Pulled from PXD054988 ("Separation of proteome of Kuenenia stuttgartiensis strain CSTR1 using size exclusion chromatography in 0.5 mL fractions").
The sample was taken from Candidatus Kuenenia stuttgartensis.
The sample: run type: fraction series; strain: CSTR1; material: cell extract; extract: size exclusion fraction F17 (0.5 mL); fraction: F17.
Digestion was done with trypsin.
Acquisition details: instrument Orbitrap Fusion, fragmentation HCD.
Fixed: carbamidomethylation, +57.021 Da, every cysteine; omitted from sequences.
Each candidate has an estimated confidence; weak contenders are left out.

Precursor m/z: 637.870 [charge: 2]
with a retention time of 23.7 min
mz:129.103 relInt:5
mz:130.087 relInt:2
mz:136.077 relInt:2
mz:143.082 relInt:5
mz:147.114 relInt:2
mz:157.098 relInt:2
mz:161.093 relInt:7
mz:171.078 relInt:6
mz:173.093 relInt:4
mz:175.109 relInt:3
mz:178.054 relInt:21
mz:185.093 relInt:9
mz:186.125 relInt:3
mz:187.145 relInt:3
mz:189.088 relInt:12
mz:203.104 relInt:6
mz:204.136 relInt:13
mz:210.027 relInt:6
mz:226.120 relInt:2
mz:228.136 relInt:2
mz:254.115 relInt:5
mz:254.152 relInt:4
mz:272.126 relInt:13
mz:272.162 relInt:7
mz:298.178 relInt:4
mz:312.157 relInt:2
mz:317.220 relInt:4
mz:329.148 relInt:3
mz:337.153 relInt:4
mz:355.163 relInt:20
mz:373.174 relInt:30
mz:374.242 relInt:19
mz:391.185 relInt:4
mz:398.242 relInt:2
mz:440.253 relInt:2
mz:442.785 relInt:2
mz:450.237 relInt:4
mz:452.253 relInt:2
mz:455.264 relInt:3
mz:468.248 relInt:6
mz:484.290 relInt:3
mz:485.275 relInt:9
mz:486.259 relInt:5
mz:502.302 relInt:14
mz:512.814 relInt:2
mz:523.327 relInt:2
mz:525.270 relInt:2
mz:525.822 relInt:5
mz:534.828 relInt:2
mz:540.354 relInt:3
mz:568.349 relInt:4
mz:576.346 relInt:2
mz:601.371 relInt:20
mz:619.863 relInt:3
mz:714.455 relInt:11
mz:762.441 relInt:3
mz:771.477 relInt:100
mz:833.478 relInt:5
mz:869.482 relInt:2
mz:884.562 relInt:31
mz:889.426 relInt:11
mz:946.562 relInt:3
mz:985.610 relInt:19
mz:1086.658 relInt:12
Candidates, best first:
#1 STTTIGLVQGLGK (confidence 99%)
Theoretical neutral mass: 1273.7242 Da; Cleavages seen: 11 of 12; Taxon: Kuenenia stuttgartiensis; Precursor neutral mass: 1273.725 Da
Peak annotations: y(8) at 771.477, y(9) at 884.562, b(4)-18 at 373.174, y(6) at 601.371, y(10) at 985.610, y(4) at 374.242, y(5) at 502.302, b(3)-18 at 272.126, y(2) at 204.136, y(11) at 1086.658, b(2) at 189.088, y(7) at 714.455, internal-TT-18 at 185.093, y(5)-17 at 485.275, a(2) at 161.093, internal-TIG at 272.162, b(2)-18 at 171.078, internal-TT at 203.104, b(5)-18 at 486.259, y(1)-18 at 129.103, b(4) at 391.185, y(3) at 317.220, internal-TIG-18 at 254.152, internal-TT-28 at 175.109, y(2)-18 at 186.125, internal-GLVQ at 398.242, y(1) at 147.114, internal-VQ at 228.136, y(1)-17 at 130.087, y(11)-18(2+) at 534.828, y(9)(2+) at 442.785